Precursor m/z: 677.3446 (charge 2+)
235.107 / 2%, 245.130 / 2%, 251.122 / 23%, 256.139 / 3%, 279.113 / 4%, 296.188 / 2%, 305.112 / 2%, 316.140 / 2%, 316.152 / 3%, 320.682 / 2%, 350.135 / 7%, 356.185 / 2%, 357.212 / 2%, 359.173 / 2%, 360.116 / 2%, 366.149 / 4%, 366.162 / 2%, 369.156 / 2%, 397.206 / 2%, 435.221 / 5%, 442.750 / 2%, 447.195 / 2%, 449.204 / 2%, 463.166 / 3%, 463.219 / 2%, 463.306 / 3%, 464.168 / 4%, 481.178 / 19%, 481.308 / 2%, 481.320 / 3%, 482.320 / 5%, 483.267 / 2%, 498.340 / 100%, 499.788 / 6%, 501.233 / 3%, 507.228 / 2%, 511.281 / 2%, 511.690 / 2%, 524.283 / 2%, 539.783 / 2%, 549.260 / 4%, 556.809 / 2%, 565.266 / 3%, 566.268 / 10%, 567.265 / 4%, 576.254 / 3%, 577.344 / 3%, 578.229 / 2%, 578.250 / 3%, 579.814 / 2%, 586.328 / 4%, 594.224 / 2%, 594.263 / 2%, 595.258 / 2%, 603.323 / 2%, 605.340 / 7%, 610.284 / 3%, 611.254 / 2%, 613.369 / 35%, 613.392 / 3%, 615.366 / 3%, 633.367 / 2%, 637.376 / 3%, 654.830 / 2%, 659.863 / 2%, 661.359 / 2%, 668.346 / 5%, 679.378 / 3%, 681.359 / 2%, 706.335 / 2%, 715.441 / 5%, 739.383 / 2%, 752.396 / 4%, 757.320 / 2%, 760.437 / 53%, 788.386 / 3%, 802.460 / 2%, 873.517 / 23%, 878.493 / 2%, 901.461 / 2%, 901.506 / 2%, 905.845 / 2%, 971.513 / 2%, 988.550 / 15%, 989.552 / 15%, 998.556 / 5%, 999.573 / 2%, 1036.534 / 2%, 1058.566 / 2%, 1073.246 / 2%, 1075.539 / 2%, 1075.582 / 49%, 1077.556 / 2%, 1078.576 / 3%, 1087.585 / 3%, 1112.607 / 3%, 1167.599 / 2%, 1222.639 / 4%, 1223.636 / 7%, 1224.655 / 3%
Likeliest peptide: MFSDLFN(deam)PLIR
Certainty: 0.99
Other possibilities: n/a
Mods: deamidation on N7; Theoretical neutral mass: 1352.6799 Da; Error: -3.8 ppm; Matched intensity: 66%; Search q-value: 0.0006; Measured neutral mass: 1352.675 Da; Order taken from the database: P8-R11
Explained peaks: y4 = 498.340, y6 = 760.437, y9 = 1075.582, y5 = 613.369, y7 = 873.517, a2 = 251.122, b4 = 481.178, y8 isotope = 989.552, y8 = 988.550, a5 = 566.268, int. FSD = 350.135, prec-H2O++ = 668.346, y10 = 1222.639, b3 = 366.149, b2 = 279.113, b4-H2O = 463.166, int. SDL = 316.152, b5-H2O = 576.254, int. FS = 235.107, int. FSDL = 463.219, b5 = 594.263, y10-NH3++ = 603.323, y8-NH3 = 971.513, y9-NH3 = 1058.566, y4-NH3 = 481.308

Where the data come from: The sample derives from Adineta vaga. Conditions of this sample: material: whole animal soluble protein extract. Protein digestion was performed with trypsin. The mass spectrometer was timsTOF Pro.